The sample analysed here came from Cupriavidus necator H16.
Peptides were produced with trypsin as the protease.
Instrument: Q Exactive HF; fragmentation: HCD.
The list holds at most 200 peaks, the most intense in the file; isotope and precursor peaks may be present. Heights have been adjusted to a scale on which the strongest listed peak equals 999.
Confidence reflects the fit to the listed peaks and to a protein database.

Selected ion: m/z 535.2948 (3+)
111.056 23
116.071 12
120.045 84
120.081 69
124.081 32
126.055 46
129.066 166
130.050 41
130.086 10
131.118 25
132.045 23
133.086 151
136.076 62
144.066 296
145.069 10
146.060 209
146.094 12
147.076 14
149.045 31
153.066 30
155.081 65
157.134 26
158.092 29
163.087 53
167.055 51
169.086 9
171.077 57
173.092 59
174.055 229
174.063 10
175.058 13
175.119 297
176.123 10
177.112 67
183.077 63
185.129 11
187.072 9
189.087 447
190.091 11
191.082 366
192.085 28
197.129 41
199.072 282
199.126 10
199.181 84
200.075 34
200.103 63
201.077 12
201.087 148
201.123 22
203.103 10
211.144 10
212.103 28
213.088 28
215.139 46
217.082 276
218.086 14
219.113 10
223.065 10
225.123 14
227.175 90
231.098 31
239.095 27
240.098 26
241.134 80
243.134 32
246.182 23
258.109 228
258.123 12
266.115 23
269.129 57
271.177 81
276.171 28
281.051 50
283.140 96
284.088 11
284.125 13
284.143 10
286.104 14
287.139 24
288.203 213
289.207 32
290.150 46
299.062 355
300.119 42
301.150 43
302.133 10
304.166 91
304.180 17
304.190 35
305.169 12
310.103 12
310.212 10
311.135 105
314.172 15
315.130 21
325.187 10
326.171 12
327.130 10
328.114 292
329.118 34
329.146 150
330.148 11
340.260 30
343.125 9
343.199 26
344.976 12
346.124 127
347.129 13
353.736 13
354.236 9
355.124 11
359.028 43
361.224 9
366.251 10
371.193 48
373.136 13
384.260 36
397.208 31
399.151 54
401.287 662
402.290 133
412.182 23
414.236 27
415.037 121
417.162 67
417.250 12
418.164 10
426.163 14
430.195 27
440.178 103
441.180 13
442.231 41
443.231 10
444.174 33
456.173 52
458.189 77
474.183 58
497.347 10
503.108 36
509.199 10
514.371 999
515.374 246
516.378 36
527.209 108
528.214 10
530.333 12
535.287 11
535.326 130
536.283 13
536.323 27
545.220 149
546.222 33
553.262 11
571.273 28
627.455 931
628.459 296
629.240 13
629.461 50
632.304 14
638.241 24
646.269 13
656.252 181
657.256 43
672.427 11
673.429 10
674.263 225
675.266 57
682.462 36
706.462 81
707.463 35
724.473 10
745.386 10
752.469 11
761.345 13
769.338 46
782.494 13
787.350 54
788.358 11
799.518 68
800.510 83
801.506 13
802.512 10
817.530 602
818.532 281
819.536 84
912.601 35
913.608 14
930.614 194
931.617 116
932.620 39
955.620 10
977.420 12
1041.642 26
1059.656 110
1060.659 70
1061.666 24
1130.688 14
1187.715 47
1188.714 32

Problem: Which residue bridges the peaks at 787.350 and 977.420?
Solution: Measured gap 190.070 versus residue mass 190.074: a match to tryptophan (W) with oxidation to kynurenine.

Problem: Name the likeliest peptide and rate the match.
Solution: DTEAGAEIW(kyn)LLLIR
Reliability: 90%

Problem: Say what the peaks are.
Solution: y1 = 175.119, y2 = 288.203, y3 = 401.287, y4 = 514.371, y5 = 627.455, y6 = 817.530, y7 = 930.614, y8 = 1059.656, y8++ = 530.333, y9 = 1130.688, y10 = 1187.715, b2 = 217.082, b3 = 346.124, b4 = 417.162, b5 = 474.183, b6 = 545.220, b7 = 674.263, b8 = 787.350, b9 = 977.420, y1-NH3 = 158.092, y2-NH3 = 271.177, y3-NH3 = 384.260, y4-NH3 = 497.347, y6-NH3 = 800.510, y8-H2O = 1041.642, b2-H2O = 199.072, b3-H2O = 328.114, b4-H2O = 399.151, b5-H2O = 456.173, b6-H2O = 527.209, b7-H2O = 656.252, b8-H2O = 769.338, a2 = 189.087, a7 = 646.269, internal AG = 129.066, internal EA-CO = 173.092, internal EA-H2O = 183.077, internal LL-CO = 199.181, internal AGA = 200.103, internal EA = 201.087, internal TE-CO = 203.103, internal TE-H2O = 213.088, internal EI-CO = 215.139, internal EI-H2O = 225.123, internal LL = 227.175, internal TE = 231.098, internal EAG-H2O = 240.098, internal EI = 243.134, internal EAG = 258.109, internal IW(kyn)-CO = 276.171, internal TEA-H2O = 284.125, internal TEA = 302.133, internal IW(kyn) = 304.166, internal AEI = 314.172, internal EAGA = 329.146, internal LLL = 340.260, internal GAEI = 371.193, internal IW(kyn)L = 417.250, y1 iso1 = 176.123, a2 iso1 = 190.091, b2-H2O iso1 = 200.075, b2-H2O iso2 = 201.077, b2 iso1 = 218.086, y2 iso1 = 289.207, internal IW(kyn) iso1 = 305.169, b3-H2O iso1 = 329.118, internal EAGA iso1 = 330.148, b3 iso1 = 347.129, y3 iso1 = 402.290, b4 iso1 = 418.164, y4 iso1 = 515.374, y4 iso2 = 516.378, b6-H2O iso1 = 528.214, b6 iso1 = 546.222, y5 iso1 = 628.459, y5 iso2 = 629.461, b7-H2O iso1 = 657.256, b7 iso1 = 675.266, b8 iso1 = 788.358, y6 iso1 = 818.532, y6 iso2 = 819.536, y7 iso1 = 931.617, y7 iso2 = 932.620, y8 iso1 = 1060.659, y8 iso2 = 1061.666, y10 iso1 = 1188.714

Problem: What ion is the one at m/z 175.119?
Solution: The ion y1 accounts for m/z 175.119: the last residue (R), charge 1+.

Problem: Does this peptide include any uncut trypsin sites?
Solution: None present.

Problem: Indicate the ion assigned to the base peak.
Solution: What appears at m/z 514.371 is y4, namely the last 4 residues (LLIR), charge 1+.

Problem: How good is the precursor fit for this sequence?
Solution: That is an error of +0.5 ppm, since the calculated m/z is 535.2945.